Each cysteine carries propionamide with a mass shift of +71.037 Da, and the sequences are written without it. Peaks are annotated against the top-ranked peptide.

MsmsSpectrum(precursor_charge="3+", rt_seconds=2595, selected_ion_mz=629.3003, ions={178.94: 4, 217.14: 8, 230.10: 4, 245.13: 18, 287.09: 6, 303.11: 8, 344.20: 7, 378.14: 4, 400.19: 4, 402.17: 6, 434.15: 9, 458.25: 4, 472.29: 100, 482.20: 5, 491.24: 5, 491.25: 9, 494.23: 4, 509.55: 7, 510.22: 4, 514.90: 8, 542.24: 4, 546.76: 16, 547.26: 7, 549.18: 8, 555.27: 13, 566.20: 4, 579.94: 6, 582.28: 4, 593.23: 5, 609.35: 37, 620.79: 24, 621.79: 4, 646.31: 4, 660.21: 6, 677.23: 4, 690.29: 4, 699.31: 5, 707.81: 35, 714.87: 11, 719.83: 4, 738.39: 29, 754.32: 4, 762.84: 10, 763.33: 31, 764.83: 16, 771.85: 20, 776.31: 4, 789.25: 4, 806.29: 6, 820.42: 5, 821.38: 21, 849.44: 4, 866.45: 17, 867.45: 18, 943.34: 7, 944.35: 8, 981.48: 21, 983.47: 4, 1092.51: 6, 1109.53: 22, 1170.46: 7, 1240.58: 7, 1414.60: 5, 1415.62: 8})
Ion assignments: y4 at 472.29, y5 at 609.35, y6 at 738.39, y7 at 866.45, y8 at 981.48, y8 2+ at 491.24, y9 at 1109.53, y9 2+ at 555.27, y10 at 1240.58, y10 2+ at 620.79, y11 2+ at 707.81, y12 2+ at 771.85, y12 3+ at 514.90, y13 2+ at 821.38, b2 at 245.13, b3 at 344.20, b5 at 646.31, b11 at 1414.60, y7-NH3 at 849.44, y9-NH3 at 1092.51, y9-NH3 2+ at 546.76, y11-NH3 2+ at 699.31, y12-H2O 2+ at 762.84, y12-NH3 2+ at 763.33, a2 at 217.14, int QC at 303.11, int QCM at 434.15, int CMQD at 549.18, y7 13C at 867.45
Ranking:
1. MLVQCMQDQEHPSIR, probability 99%
Matched intensity: 73%
Cleavages seen: 10 of 14
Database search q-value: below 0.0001
From protein: Importin-5 (IPO5, O00410)
Protein positions: 176-190
Organism: Homo sapiens
Precursor neutral mass: 1884.879 Da

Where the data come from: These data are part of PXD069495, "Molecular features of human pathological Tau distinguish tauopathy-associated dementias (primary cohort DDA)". Derived from Homo sapiens. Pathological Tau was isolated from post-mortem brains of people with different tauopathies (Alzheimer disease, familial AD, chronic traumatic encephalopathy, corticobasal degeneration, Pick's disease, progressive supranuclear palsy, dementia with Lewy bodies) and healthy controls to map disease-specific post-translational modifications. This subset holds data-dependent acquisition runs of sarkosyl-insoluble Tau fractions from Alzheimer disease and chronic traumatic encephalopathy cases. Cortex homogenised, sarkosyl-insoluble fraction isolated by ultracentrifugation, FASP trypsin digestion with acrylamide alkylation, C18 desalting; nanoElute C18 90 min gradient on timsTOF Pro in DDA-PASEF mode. The sample: material: cerebral cortex; clinical group: Alzheimer disease; extract: sarkosyl-insoluble fraction. Digestion of the proteins employed trypsin. Recorded on timsTOF Pro.